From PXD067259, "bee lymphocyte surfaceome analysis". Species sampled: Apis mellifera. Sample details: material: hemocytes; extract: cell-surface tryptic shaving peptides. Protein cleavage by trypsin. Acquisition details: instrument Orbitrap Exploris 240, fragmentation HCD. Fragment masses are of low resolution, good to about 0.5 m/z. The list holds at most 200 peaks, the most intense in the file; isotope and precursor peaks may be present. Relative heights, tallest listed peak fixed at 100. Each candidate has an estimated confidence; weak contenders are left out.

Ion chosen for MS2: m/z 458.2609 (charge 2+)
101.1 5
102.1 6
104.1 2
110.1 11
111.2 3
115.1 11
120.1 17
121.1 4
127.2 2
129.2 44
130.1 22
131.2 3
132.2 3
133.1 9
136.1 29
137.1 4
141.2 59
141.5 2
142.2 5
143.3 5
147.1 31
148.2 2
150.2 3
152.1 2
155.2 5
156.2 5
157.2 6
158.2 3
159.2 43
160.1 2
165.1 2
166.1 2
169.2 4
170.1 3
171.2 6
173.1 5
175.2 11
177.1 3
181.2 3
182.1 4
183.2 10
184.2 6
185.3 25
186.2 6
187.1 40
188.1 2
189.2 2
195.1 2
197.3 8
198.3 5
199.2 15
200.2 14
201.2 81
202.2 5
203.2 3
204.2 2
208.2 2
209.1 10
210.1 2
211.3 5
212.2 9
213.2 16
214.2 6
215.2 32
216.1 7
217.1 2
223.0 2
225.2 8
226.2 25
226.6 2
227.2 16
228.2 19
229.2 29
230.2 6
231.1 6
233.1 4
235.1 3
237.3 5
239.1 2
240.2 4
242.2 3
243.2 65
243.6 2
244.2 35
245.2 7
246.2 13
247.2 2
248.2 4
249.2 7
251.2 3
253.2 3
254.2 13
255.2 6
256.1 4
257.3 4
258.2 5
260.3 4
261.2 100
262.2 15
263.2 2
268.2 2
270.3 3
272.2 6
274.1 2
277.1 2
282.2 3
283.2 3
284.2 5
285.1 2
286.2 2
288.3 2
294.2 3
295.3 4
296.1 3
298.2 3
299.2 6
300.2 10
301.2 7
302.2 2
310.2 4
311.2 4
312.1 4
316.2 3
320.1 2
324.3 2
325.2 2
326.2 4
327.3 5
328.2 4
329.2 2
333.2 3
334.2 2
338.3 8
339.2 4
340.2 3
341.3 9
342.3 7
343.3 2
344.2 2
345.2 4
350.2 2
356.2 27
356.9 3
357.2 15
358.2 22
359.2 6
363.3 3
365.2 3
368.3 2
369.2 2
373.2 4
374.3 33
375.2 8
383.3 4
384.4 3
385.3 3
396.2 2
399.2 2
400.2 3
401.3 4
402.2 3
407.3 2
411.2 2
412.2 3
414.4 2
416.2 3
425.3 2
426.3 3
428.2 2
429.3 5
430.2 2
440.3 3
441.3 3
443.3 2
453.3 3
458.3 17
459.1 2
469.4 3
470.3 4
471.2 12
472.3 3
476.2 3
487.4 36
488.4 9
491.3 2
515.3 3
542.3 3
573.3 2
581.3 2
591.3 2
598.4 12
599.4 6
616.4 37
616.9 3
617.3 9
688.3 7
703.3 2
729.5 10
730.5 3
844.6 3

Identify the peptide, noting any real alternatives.
ADIELINK, probability 99%

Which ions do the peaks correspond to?
  129.2 y1-H2O+
  147.1 y1+
  159.2 a2+
  187.1 b2+
  243.2 y2-H2O+
  261.2 y2+
  272.2 a3+
  282.2 b3-H2O+
  300.2 b3+
  356.2 y3-H2O+ or y6-H2O++
  374.3 y3+
  375.2 y3+ isotope
  411.2 b4-H2O+
  429.3 b4+
  487.4 y4+
  488.4 y4+ isotope
  542.3 b5+
  598.4 y5-H2O+
  616.4 y5+
  729.5 y6+
  730.5 y6+ isotope
  844.6 y7+

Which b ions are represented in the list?
b2, b3, b4 and b5.

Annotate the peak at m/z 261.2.
The ion at m/z 261.2 is y2+, corresponding to the last 2 residues (NK), charge 1+.

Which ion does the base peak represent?
The peak at m/z 261.2 belongs to y2+, i.e. the last 2 residues (NK), charge 1+.

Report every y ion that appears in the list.
y1, y2, y3, y4, y5, y6 and y7.